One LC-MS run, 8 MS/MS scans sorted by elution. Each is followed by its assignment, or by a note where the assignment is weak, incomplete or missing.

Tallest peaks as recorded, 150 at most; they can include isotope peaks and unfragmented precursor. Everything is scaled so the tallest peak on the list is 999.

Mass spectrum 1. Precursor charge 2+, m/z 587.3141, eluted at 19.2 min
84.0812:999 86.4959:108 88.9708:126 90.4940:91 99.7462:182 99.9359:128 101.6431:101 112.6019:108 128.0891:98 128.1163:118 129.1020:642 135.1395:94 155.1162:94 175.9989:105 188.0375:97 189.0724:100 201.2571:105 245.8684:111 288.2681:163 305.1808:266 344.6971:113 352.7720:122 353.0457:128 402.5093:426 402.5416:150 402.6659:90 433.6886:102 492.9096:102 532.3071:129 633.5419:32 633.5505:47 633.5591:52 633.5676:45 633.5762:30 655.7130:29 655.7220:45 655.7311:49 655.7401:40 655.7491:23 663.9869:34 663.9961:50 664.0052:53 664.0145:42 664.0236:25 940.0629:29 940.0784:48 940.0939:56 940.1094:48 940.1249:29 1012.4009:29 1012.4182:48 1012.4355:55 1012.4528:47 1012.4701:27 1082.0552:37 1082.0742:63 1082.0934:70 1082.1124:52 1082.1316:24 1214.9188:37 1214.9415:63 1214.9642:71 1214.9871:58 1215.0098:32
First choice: KGNNEVLNSAK - 60%
Fragment annotation: immonium K-NH3 = 84.08, y1-H2O = 129.10, y3 = 305.18, y5 = 532.31

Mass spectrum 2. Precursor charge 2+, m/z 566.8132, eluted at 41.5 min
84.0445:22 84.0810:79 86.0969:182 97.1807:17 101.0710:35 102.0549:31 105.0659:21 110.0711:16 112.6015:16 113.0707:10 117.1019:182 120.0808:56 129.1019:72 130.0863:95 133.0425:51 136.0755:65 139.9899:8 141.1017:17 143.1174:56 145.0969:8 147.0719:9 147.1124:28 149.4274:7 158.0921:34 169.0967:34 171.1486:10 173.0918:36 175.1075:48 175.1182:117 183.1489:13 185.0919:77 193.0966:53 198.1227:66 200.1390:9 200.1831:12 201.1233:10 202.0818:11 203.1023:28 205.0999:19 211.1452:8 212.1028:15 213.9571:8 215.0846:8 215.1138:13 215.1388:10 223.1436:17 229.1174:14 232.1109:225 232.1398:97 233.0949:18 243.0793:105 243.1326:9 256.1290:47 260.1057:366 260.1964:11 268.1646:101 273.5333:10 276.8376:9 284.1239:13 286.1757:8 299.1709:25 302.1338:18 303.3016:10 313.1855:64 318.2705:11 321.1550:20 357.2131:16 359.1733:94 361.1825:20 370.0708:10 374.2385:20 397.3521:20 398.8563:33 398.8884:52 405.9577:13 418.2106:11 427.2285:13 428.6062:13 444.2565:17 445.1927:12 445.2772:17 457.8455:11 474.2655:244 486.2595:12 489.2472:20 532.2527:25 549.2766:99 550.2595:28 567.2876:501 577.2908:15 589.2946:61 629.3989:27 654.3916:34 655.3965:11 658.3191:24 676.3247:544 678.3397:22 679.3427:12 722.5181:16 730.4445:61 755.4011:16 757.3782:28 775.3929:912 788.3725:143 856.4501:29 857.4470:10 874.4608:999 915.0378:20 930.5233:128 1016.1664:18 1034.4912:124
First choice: TTAETALANLK - 90%
Mods: none
Precursor mass error: -1.5 ppm
From protein: Bicaudal D-like protein (G4V630)
Position in protein: 697-707
Fragment annotation: immonium L/I = 86.10, y9 = 930.52, y1-NH3 = 130.09, immonium K-NH3 = 84.08, b2-H2O = 185.09, y1-H2O = 129.10, y7 = 730.44, a2 = 175.11, b3-H2O = 256.13, immonium E = 102.05, y1 = 147.11, b2 = 203.10, y6 = 629.40, immonium E-H2O = 84.04, y3 = 374.24, y4 = 445.28, y3-NH3 = 357.21, y2 = 260.20
Another precursor seems to contribute: VC(+57.02)VVSDLEGR, 2+, precursor 567.28. Ions: y1 = 175.12, y2 = 232.14, b2 = 260.11, b3 = 359.17, y3 = 361.18, y4 = 474.27, y5 = 589.29, y6 = 676.32, y7 = 775.39, y8 = 874.46, y9 = 1034.49

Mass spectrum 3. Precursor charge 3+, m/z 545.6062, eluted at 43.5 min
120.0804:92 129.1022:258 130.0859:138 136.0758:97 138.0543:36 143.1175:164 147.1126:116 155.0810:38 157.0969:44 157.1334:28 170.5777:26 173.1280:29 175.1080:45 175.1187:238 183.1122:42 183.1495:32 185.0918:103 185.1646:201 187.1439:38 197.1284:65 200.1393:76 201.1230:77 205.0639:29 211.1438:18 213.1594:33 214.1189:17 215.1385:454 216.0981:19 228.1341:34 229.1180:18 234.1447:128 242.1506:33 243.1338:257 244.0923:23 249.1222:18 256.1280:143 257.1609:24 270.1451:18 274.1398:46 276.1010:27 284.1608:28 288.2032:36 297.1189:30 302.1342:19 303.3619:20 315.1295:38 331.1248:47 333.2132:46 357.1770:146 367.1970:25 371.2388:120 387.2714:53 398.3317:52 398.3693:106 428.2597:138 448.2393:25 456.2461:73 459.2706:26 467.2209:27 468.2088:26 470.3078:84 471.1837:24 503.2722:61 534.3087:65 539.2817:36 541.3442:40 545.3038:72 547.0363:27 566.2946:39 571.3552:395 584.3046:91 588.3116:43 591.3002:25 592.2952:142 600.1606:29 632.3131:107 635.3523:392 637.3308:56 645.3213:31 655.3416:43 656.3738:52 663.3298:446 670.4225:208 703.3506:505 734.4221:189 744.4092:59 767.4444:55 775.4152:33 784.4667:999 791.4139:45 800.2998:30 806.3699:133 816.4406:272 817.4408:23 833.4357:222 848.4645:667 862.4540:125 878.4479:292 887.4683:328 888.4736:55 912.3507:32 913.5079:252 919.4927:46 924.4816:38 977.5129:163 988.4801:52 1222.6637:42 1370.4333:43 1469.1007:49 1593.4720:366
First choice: QADIGVAM(+15.99)GIAGSDVSK - 90%
Mods: oxidation on M8
Precursor mass error: -0.8 ppm
Fragment annotation: y7 = 663.33, y1-H2O = 129.10, y9 = 833.44, y6 = 592.30, y1-NH3 = 130.09, y2 = 234.14, y1 = 147.11, b6 = 584.30, b7-H2O = 637.33, y3 = 333.21, b7 = 655.34, b6-H2O = 566.29, b3 = 315.13, y7-H2O = 645.32, b3-H2O = 297.12, b5-H2O = 467.22, b5-NH3 = 468.21, y4 = 448.24
Another precursor seems to contribute: LENVTM(+15.99)VLR, 2+, precursor 545.80. Ions: y1 = 175.12, b2 = 243.13, y2 = 288.20, b3 = 357.18, y3 = 387.27, b4 = 456.25, y4 = 534.31, y5 = 635.35, y6 = 734.42, y7 = 848.46, y8 = 977.51

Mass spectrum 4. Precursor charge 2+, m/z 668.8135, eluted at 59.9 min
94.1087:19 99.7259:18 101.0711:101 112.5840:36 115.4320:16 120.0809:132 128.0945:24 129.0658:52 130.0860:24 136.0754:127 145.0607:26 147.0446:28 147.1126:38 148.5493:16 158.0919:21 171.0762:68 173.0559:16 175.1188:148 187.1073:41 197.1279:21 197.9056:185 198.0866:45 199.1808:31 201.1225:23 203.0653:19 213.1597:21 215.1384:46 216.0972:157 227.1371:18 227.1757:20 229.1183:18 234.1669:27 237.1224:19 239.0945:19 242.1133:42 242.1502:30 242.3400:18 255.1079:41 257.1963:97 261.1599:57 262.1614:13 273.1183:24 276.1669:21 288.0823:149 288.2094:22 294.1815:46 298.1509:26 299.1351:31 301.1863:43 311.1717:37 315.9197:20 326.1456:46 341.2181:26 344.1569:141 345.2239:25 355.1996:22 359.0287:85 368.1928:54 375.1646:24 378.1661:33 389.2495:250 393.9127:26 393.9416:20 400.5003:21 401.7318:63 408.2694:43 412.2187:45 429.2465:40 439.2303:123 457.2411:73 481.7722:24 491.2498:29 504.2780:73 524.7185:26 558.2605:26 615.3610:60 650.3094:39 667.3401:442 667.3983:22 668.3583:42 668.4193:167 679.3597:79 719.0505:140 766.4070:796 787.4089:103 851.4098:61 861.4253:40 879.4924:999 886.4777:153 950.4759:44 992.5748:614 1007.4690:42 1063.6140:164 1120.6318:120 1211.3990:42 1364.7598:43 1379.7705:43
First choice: DGDVVGDFPM(+15.99)LR - 90%
Mods: oxidation on M10
Precursor mass error: -0.3 ppm
Fragment annotation: y8-CH4SO = 886.48, b3 = 288.08, y1 = 175.12, immonium F = 120.08, y7-CH4SO = 787.41, y5 = 679.36, y7 = 851.41, y5-CH4SO = 615.36, y8 = 950.48, a2 = 145.06, y1-NH3 = 158.09, b2 = 173.06
Another precursor seems to contribute: GASGALLVYDITR, 2+, precursor 668.37. Ions: b2 = 129.07, b3 = 216.10, b4 = 273.12, y2 = 276.17, b5 = 344.16, y3 = 389.25, b6 = 457.24, y4 = 504.28, y5 = 667.34, y6 = 766.41, y7 = 879.49, y8 = 992.57, y9 = 1063.61, y10 = 1120.63

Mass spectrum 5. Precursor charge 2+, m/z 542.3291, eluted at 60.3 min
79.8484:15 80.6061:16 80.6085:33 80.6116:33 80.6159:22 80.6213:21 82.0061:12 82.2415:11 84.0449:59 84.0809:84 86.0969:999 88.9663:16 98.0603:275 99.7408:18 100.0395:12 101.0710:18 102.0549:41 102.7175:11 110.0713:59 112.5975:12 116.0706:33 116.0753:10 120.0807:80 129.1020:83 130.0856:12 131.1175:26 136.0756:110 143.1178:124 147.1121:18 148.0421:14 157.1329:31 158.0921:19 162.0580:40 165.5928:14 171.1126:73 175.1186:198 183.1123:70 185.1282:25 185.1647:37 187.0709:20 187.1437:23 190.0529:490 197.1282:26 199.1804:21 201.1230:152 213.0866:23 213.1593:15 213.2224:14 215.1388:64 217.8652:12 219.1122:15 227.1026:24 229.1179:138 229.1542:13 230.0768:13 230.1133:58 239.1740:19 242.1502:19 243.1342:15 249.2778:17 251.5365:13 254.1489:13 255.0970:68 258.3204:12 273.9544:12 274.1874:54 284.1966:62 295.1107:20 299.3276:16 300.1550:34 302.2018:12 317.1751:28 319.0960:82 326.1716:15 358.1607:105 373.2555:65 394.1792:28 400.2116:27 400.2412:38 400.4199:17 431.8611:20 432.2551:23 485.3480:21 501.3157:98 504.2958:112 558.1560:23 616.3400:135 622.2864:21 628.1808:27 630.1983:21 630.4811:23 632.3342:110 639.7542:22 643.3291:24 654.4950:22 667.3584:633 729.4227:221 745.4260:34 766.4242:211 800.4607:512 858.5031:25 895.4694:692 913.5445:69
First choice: GIIAIDNVLR - 98%
Mods: none
Precursor mass error: -1.1 ppm
From protein: Catechol-O-methyltransferase domain containing 1 (A0A5K4F3Z0)
Position in protein: 175-184
Fragment annotation: immonium L/I = 86.10, y7 = 800.46, y6 = 729.42, y1 = 175.12, y5 = 616.34, a2 = 143.12, y4 = 501.32, b2 = 171.11, y8 = 913.54, b3 = 284.20, internal-AID = 300.16, y1-NH3 = 158.09

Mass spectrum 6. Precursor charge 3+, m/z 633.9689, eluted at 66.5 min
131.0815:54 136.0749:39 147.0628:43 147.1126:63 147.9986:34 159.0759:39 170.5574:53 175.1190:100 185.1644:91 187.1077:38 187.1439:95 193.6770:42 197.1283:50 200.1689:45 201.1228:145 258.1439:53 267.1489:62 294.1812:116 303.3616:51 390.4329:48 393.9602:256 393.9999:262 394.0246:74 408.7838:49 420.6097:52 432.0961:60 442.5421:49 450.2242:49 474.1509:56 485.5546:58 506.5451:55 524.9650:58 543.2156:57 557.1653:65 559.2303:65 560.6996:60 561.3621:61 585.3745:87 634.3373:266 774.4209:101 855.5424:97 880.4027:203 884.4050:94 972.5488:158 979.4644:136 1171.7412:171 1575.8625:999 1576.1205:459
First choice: SATEGFSAGLVDEDNIFK - 90%
Mods: none
Precursor mass error: -2.6 ppm
From protein: E2 ubiquitin-conjugating enzyme (G4V624)
Position in protein: 20-37
Fragment annotation: y7 = 880.40, y8 = 979.46, y2 = 294.18, y1 = 147.11, a2 = 131.08, b2 = 159.08

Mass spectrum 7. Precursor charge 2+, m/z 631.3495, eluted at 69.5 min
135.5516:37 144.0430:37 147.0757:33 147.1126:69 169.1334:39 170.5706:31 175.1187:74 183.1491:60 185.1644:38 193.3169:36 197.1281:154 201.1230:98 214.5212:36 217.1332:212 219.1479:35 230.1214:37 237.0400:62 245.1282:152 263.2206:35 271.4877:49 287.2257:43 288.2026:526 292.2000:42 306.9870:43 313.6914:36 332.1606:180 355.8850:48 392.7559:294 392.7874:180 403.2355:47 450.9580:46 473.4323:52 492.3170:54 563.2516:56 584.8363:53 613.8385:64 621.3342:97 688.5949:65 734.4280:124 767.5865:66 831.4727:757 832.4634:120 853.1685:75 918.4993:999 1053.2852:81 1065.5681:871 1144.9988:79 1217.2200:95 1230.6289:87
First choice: VPFSPIAFDLR - 99%
Mods: none
Precursor mass error: -1.8 ppm
From protein: B41 domain-containing protein (A0A3Q0KHF0)
Position in protein: 273-283
Fragment annotation: y8 = 918.50, y9 = 1065.57, y7 = 831.47, y2 = 288.20, internal-PF-CO = 217.13, internal-PFS = 332.16, b2 = 197.13, internal-PF = 245.13, y6 = 734.43, y5 = 621.33, y1 = 175.12, a2 = 169.13

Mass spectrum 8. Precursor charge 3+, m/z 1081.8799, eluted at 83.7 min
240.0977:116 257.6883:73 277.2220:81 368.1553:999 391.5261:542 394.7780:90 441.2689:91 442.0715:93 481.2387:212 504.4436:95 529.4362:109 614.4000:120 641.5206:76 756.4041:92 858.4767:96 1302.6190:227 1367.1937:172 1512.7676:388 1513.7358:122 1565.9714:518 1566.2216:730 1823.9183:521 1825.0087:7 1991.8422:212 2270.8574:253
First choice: (-17.03)-QQQLYEIGNLLHPDVPISNNEEDNLVIR - 90%
Mods: cyclisation to pyroglutamate on the N-terminus
Precursor mass error: -0.9 ppm
From protein: serine--tRNA ligase (G4VIZ9)
Position in protein: 131-158
Fragment annotation: b3 = 368.16, y16 = 1823.92, y13 = 1512.77, y11 = 1302.62, b4 = 481.24, y5 = 614.40, b2 = 240.10, y7 = 858.48

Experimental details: Sample: Schistosoma mansoni. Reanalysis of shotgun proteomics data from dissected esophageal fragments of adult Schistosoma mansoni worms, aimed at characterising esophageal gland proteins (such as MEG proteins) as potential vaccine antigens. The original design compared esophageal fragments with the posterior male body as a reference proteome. Recorded for this sample: material: esophageal fragment of adult worm; time: adult, 45 days after mouse infection. Protein cleavage by trypsin. The peptides were measured on Q Exactive HF.